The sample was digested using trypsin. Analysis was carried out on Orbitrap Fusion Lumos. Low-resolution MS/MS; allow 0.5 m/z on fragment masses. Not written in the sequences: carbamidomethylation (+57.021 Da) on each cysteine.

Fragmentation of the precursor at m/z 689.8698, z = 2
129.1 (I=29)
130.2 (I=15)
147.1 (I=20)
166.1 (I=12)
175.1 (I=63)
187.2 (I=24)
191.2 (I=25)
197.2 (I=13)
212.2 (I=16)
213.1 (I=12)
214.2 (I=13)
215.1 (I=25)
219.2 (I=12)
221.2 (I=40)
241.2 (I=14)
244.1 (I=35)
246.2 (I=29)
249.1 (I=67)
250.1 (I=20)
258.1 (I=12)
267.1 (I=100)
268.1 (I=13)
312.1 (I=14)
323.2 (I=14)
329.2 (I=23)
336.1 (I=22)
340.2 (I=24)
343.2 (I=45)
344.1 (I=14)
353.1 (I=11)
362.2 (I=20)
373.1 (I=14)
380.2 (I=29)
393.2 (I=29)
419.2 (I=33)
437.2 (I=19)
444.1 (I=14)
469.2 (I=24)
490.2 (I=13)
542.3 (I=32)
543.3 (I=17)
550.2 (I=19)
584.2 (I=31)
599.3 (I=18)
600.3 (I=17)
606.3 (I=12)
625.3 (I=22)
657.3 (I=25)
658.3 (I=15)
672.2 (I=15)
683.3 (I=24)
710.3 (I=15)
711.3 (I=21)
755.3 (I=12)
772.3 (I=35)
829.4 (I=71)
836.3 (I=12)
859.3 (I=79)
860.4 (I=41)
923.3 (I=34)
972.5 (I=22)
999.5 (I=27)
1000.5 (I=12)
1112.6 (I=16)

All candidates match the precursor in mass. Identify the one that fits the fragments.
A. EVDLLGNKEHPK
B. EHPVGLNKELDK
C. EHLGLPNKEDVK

(C)

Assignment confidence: 99%
Fragment matches: b2 (267.1) | y7 (829.4) | b2-H2O (249.1) | y3-H2O (343.2) | b4-H2O (419.2) | b3 (380.2) | y2 (246.2) | y1-H2O (129.1) | y9 (999.5) | y11 2+ (625.3) | y1 (147.1) | b3-H2O (362.2) | b5 (550.2) | b4 (437.2) | y10 (1112.6) | y4 (490.2)